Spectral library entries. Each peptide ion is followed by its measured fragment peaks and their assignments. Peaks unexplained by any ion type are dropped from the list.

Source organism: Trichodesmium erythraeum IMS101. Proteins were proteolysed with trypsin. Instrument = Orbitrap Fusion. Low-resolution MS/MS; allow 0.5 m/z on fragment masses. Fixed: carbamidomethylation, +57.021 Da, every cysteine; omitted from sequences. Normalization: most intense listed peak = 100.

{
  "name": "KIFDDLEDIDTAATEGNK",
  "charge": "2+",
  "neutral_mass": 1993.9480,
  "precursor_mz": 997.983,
  "productMz": [129.08, 147.11, 318.18, 447.14, 504.27, 548.22, 591.30, 619.31, 690.26, 714.36, 791.34, 906.41, 976.45, 1089.50, 1134.41, 1135.42],
  "I": [100, 27, 33, 28, 33, 69, 25, 57, 27, 34, 74, 49, 31, 29, 43, 27],
  "ann": ["y_1-H2O", "y_1", "y_3", "y_4", "b_4", "y_5", "a_5", "y_6 or b_5", "y_7", "b_6-H2O", "y_8", "y_9", "b_8", "b_9", "y_11", "y_11 isotope"]
}
Estimated confidence: near certain, 99%

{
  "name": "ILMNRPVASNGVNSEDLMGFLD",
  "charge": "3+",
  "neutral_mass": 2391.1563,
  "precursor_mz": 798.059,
  "productMz": [199.15, 227.22, 247.11, 628.33, 629.32, 684.33, 727.34, 824.53, 849.52, 895.48, 896.50, 1096.52, 1153.61, 1154.52, 1252.64, 1253.61, 1366.70],
  "I": [82, 69, 100, 75, 36, 31, 43, 50, 60, 62, 42, 45, 47, 42, 96, 87, 29],
  "ann": ["a_2", "b_2", "y_2", "b_5", "b_5 isotope", "b_13++", "b_14++", "b_7", "b_16++", "b_8", "b_8 isotope", "b_10", "b_11", "b_11 isotope", "b_12", "b_12 isotope", "b_13"]
}
Estimated confidence: near certain, 99%